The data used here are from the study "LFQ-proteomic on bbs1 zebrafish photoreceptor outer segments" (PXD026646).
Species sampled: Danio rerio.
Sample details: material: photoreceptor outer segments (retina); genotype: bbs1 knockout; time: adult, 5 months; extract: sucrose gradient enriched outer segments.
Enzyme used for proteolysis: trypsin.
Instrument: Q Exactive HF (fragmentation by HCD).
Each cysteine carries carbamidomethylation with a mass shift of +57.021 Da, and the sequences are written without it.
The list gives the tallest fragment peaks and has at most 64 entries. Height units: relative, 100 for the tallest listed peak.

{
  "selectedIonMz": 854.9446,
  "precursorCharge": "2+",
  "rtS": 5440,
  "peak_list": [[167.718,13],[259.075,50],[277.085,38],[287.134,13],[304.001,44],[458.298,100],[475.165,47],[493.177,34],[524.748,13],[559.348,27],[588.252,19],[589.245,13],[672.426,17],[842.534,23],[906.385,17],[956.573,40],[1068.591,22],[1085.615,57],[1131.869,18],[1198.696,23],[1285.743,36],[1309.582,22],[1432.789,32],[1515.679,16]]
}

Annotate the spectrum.
458.30,y4
559.35,y5
672.43,y6
842.53,y8
956.57,y9
1085.62,y10
1198.70,y11
1285.74,y12
1432.79,y13
277.09,b2
1068.59,y10-NH3
259.08,b2-H2O
493.18,b4-H2O

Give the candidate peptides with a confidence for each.
EM(ox)FSIENGLLTPTLK - 99%

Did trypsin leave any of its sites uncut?
None present.